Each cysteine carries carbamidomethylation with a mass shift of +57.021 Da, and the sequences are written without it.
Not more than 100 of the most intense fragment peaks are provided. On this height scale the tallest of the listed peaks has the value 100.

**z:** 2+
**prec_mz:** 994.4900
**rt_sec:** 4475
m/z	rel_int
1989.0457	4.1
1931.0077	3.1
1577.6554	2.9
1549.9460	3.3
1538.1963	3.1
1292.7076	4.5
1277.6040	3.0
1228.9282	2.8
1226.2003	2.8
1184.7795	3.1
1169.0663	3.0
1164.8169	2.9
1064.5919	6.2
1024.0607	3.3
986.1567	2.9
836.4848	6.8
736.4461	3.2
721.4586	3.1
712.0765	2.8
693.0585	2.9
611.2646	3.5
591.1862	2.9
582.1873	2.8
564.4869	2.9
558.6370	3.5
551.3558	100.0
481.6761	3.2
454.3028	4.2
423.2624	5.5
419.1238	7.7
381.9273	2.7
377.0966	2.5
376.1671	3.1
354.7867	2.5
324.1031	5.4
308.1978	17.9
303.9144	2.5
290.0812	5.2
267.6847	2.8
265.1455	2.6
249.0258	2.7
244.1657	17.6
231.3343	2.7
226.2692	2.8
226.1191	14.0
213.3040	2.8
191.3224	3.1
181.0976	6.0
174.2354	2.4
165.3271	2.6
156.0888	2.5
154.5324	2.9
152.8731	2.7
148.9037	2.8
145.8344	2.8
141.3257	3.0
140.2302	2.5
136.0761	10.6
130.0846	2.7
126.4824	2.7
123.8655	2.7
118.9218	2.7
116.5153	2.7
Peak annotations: 130.0846 is y1-NH3 | 136.0761 is imm(Y) | 226.1191 is b3-H2O | 244.1657 is y2 | 290.0812 is CE internal | 308.1978 is PPL internal | 324.1031 is YC internal | 419.1238 is CEE internal | 454.3028 is y4 | 551.3558 is y5 | 582.1873 is YCEE internal | 721.4586 is y7 | 836.4848 is y8 | 1064.5919 is y10 | 1292.7076 is y12
Assignment: GSVYCEEVDIDAVPPLPK - probable, 90%
Mods: only the fixed ones | Precursor error: +2.3 ppm | Matched intensity: 59% | Cleavages seen: 7 of 17 | Stretches of unproven order: G1-E6, E7-V8, D9-I10, A12-V13, P15-L16, P17-K18

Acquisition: Sampled organism(s): Homo sapiens. Recorded for this sample: clinical group: histologically normal; time: adult; material: gallbladder; extract: basic reversed-phase peptide fractionation; method: basic reversed-phase fractionation, LTQ Orbitrap Elite; fraction: 02. Which fragmentation method? HCD.